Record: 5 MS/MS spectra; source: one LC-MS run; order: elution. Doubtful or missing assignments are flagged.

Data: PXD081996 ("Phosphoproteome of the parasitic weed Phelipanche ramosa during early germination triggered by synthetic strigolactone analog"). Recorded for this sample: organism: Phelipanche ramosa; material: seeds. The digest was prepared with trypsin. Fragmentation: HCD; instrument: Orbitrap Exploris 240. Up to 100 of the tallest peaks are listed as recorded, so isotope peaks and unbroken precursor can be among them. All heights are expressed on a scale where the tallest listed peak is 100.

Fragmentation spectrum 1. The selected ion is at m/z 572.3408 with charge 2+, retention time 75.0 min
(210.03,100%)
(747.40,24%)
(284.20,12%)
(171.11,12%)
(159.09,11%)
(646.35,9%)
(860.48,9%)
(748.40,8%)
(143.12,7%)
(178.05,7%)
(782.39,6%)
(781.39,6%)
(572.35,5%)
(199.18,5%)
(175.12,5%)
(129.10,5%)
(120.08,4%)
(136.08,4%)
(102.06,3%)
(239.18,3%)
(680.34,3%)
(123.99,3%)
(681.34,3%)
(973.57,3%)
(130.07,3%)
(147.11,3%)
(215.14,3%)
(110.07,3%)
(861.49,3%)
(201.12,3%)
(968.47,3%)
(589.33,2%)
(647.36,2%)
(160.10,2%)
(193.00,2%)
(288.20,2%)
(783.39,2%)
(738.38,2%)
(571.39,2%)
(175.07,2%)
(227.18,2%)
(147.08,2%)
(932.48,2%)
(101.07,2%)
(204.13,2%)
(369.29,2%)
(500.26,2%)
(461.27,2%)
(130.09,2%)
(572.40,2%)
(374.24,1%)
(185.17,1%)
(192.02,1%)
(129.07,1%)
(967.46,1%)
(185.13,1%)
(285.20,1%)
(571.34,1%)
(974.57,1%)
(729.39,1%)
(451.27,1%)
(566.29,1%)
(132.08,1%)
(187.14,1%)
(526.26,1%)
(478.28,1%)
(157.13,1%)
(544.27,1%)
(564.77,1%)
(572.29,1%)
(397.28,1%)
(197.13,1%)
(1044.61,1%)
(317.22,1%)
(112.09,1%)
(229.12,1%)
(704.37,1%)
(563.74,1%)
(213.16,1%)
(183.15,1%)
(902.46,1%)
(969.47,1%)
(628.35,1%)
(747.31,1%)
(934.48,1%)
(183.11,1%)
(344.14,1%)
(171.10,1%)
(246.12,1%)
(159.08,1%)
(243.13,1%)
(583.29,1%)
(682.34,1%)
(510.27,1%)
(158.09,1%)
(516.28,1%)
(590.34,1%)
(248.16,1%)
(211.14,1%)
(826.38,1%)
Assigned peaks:
ion	m/z
y1	147.11
y2	204.13
y3	317.22
y4	374.24
y5	461.27
y7	589.33
y8	646.35
y9	747.40
y10	860.48
y11	973.57
y12	1044.61
b2	171.11
b3	284.20
b4	397.28
y1-H2O	129.10
y1-NH3	130.09
y8-H2O	628.35
y9-H2O	729.39
y11-H2O++	478.28
a2	143.12
a4	369.29
b3 iso1	285.20
y7 iso1	590.34
y8 iso1	647.36
y9 iso1	748.40
y10 iso1	861.49
y11 iso1	974.57
First choice: VALITGGASGIGK [35%]; alternatively VALITGGASGLGK [30%]; alternatively VAIITGGASGIGK [30%]
The I/L forms fit the peaks equally well.

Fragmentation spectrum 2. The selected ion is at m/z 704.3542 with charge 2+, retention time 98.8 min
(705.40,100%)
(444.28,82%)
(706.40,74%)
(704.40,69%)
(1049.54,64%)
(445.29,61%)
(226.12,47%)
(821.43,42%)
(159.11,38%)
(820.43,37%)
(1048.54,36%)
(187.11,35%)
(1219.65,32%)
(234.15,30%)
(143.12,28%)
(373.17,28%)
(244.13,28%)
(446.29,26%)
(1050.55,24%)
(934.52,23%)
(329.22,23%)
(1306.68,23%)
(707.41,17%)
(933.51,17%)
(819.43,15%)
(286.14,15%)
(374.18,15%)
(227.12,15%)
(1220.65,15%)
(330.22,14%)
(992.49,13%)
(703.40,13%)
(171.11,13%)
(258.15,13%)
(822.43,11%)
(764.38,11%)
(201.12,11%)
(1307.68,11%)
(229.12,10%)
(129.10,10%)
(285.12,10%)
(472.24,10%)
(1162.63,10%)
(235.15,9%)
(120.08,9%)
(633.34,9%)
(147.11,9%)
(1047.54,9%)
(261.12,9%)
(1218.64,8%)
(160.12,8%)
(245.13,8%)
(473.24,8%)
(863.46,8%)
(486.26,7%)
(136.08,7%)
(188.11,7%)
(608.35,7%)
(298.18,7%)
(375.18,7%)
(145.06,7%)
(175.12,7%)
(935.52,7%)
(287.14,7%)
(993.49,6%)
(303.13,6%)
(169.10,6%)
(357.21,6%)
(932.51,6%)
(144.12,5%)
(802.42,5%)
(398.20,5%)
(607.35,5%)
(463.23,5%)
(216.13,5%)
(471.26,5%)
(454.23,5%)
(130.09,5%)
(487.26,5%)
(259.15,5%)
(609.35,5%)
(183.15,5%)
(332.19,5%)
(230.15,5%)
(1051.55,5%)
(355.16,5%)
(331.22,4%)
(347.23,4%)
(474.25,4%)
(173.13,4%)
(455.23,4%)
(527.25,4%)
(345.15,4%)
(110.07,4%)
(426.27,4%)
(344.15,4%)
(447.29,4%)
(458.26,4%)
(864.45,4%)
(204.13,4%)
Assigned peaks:
ion	m/z
y1	147.11
y2	204.13
y3	332.19
y4	463.23
y6	633.34
y7	764.38
y8	863.46
y9	992.49
b2	145.06
b4	303.13
y1-H2O	129.10
y1-NH3	130.09
y2-NH3	187.11
b4-H2O	285.12
b5-H2O	398.20
b6-H2O	527.25
y2-NH3 iso1	188.11
y9 iso1	993.49
First choice: SGGTIEVMGLMQGK [90%]
Precursor mass error: +2.9 ppm
Backbone bonds with an ion: 10 of 13
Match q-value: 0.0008

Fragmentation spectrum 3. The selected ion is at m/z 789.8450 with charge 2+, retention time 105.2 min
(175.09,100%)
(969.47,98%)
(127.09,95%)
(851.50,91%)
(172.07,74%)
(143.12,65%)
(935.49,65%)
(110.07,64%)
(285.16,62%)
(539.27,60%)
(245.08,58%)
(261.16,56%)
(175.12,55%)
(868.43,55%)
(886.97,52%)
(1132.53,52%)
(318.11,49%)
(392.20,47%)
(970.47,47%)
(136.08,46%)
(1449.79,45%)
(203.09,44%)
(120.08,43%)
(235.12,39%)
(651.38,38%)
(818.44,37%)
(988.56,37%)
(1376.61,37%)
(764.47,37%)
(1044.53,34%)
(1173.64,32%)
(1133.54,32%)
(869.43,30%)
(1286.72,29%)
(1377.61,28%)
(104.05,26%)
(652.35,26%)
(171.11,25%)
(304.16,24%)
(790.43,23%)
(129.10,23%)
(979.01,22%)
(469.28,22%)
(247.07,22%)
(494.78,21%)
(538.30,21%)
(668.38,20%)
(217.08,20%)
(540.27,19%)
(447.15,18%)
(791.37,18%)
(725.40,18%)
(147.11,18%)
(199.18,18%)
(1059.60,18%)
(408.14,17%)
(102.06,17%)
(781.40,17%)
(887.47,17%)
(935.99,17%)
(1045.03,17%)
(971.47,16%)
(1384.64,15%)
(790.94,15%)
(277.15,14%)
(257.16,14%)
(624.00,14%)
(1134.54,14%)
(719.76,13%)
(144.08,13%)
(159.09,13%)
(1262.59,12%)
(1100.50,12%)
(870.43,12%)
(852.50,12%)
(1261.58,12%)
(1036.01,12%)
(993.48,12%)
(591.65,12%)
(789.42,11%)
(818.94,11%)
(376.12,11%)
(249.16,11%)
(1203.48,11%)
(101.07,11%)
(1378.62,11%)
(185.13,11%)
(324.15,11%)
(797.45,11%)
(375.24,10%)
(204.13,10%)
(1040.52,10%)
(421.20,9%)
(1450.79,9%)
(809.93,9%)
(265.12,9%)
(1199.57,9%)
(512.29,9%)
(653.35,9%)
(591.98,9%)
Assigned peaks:
ion	m/z
y1	147.11
y2	204.13
y3	261.16
y4	392.20
y5	539.27
y6	652.35
y7	781.40
y8	868.43
y9	969.47
y10	1132.53
y11	1261.58
y12	1376.61
b2	203.09
b3	318.11
b4	447.15
y1-H2O	129.10
a2	175.09
internal MDE	376.12
internal DEY	408.14
imm. E	102.06
imm. M	104.05
imm. F	120.08
imm. Y	136.08
y5 iso1	540.27
y6 iso1	653.35
y8 iso1	869.43
y8 iso2	870.43
y9 iso1	970.47
y9 iso2	971.47
y10 iso1	1133.54
y10 iso2	1134.54
y11 iso1	1262.59
y12 iso1	1377.61
y12 iso2	1378.62
First choice: AMDEYTSEIFMGGK [99%]
Precursor mass error: +0.8 ppm
Backbone bonds with an ion: 12 of 13
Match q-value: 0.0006

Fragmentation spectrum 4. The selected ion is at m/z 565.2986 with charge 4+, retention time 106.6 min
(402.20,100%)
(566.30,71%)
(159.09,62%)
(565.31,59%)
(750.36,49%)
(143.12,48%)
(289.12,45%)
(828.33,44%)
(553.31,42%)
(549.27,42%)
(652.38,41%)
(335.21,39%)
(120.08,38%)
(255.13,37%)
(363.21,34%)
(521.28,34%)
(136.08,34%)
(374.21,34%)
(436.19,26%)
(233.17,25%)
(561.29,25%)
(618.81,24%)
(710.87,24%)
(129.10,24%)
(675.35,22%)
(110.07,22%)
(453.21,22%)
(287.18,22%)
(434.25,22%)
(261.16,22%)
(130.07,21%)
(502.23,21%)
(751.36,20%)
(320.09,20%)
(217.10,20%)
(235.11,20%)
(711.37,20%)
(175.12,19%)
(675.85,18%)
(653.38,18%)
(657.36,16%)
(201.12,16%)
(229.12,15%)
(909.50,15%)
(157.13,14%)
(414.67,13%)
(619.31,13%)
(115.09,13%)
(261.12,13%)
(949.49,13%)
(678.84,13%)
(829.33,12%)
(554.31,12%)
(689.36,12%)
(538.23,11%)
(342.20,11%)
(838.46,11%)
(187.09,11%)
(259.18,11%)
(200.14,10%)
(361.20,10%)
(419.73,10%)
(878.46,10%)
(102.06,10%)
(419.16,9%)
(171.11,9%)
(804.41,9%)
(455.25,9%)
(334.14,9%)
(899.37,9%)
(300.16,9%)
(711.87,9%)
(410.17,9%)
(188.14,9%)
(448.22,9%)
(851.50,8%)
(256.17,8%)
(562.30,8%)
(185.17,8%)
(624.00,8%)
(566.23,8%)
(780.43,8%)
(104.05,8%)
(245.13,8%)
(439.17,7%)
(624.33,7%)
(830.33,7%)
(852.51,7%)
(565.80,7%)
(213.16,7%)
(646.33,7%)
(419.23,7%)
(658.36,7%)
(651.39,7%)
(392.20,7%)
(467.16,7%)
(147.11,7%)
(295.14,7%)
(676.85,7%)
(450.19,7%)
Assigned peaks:
ion	m/z
y1	175.12
y2	361.20
y5	750.36
y6	878.46
y7	949.49
y9++	561.29
y10++	618.81
y11++	675.35
y12++	710.87
b5	553.31
b6	652.38
b7	838.46
b7++	419.73
b8	909.50
b8++	455.25
internal LAD	300.16
imm. E	102.06
imm. Y	136.08
imm. W	159.09
b5 iso1	554.31
y10++ iso1	619.31
b6 iso1	653.38
y11++ iso1	675.85
y12++ iso1	711.37
y12++ iso2	711.87
y5 iso1	751.36
First choice: RPLADVWALDTAAKPYEWR [99%]
Precursor mass error: +0.4 ppm
Backbone bonds with an ion: 11 of 18
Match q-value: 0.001

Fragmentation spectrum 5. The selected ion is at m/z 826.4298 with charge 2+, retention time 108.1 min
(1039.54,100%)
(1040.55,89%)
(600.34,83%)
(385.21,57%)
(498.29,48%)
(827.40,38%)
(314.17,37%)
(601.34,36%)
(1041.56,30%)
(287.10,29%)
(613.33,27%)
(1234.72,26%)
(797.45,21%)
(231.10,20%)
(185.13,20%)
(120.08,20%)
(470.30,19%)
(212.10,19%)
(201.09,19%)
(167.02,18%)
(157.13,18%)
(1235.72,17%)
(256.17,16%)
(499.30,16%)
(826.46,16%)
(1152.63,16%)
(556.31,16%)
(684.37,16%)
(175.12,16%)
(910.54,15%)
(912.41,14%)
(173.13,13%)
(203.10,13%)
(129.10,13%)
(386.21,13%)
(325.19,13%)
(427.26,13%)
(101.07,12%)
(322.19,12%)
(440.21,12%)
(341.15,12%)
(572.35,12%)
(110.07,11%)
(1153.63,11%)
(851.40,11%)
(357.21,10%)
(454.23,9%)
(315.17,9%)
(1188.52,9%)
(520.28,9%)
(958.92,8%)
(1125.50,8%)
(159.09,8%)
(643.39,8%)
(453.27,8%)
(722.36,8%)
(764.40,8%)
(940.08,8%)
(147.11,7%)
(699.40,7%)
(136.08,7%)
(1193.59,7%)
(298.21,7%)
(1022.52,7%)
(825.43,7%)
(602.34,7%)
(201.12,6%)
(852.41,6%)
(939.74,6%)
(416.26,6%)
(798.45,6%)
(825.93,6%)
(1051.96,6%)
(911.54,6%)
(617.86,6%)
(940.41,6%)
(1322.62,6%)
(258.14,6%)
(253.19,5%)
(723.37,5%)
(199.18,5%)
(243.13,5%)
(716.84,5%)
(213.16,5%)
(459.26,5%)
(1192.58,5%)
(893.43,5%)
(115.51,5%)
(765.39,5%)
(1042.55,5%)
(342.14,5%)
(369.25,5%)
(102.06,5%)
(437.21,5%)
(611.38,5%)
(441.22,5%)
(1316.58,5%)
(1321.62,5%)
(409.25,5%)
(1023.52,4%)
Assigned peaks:
ion	m/z
y1	147.11
y5	459.26
y6	556.31
y7	613.33
y8	684.37
y9	797.45
y10	910.54
y13	1234.72
y13++	617.86
b3	287.10
y1-H2O	129.10
internal ILA	298.21
internal PNL	325.19
y9 iso1	798.45
y10 iso1	911.54
y13 iso1	1235.72
First choice: DGNMPNLILAGPPGTGK [99%]
Precursor mass error: +3.1 ppm
Backbone bonds with an ion: 9 of 16
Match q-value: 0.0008